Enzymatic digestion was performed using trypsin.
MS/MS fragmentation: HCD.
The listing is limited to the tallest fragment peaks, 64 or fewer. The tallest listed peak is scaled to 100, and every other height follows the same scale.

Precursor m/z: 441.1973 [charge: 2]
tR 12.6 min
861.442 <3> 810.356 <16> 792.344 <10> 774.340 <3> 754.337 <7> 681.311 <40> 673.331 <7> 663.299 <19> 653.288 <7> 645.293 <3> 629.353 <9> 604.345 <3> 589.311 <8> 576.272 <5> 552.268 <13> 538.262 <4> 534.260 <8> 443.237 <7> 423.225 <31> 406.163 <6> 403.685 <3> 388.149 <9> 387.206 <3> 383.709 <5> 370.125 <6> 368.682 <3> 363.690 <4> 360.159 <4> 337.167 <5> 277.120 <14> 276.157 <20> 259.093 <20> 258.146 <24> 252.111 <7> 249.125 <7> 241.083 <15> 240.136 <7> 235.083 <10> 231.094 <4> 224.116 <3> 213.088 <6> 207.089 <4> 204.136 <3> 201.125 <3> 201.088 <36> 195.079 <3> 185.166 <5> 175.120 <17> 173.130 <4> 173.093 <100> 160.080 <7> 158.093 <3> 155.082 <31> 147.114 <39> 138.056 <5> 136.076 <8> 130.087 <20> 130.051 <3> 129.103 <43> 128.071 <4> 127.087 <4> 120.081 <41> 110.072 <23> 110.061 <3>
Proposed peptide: AEEEFEK (high, 99%)
Chemical formula: C38H56N8O16
Calculated mass: 880.3814 Da
Intensity explained: 67%
Bonds covered: 6 of 6
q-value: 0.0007
Residues the ladder does not order: none
Annotated peaks: 120.081 [F immonium], 129.103 [y1-H2O], 130.087 [y1-NH3], 147.114 [y1], 173.093 [a2], 201.088 [b2], 241.083 [EE-H2O internal], 249.125 [EF-CO internal], 258.146 [y2-H2O], 259.093 [EE internal], 276.157 [y2], 277.120 [EF internal], 388.149 [EEF-H2O internal], 406.163 [EEF internal], 423.225 [y3], 534.260 [y4-H2O], 552.268 [y4], 663.299 [y5-H2O], 681.311 [y5], 792.344 [y6-H2O], 810.356 [y6]